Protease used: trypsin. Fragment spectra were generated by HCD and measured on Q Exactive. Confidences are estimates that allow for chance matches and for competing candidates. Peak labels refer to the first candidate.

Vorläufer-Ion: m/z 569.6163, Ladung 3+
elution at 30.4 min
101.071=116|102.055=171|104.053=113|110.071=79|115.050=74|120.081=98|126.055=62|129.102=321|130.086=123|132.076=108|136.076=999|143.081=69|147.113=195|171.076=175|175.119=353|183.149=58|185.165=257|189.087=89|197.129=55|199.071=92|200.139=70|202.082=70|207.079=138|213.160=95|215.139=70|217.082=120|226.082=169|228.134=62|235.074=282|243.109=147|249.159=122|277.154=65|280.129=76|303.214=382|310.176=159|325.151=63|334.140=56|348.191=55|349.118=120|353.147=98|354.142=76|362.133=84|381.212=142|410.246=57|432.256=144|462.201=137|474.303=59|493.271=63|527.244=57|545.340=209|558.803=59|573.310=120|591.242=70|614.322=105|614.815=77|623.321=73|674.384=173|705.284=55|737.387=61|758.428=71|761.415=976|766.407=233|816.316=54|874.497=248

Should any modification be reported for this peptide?
The answer is yes: oxidation on M1.

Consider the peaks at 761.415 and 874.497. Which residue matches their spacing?
Gap 113.082: leucine or isoleucine (L/I), residue mass 113.084.

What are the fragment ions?
- y1, 175.119
- y2, 303.214
- y3, 432.256
- y4, 545.340
- y5, 674.384
- y6, 761.415
- y6(2+), 381.212
- y7, 874.497
- y9(2+), 558.803
- y10(2+), 623.321
- b2, 235.074
- b3, 349.118
- b4, 462.201
- b5, 591.242
- b6, 705.284
- y8-NH3(2+), 493.271
- y10-H2O(2+), 614.322
- y10-NH3(2+), 614.815
- b2-CH4SO, 171.076
- b5-CH4SO, 527.244
- b7-NH3, 816.316
- a2, 207.079
- int(SE-CO), 189.087
- int(SE-H2O), 199.071
- int(NL-CO), 200.139
- int(SN), 202.082
- int(SE), 217.082
- int(NL), 228.134
- int(NQ), 243.109
- immonium Q, 101.071
- immonium E, 102.055
- immonium M, 104.053

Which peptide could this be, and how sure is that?
M(+15.99)SNLENQISEIEKR 99%

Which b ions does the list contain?
b2, b3, b4, b5 and b6.

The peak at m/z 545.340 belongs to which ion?
It is y4 at m/z 545.340: the last 4 residues (IEKR), charge 1+.

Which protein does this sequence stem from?
Leucine-rich repeat-containing protein DDB_G0290503 isoform X1 (LOC106569441, A0ABM3CUI0), residues 650 to 663.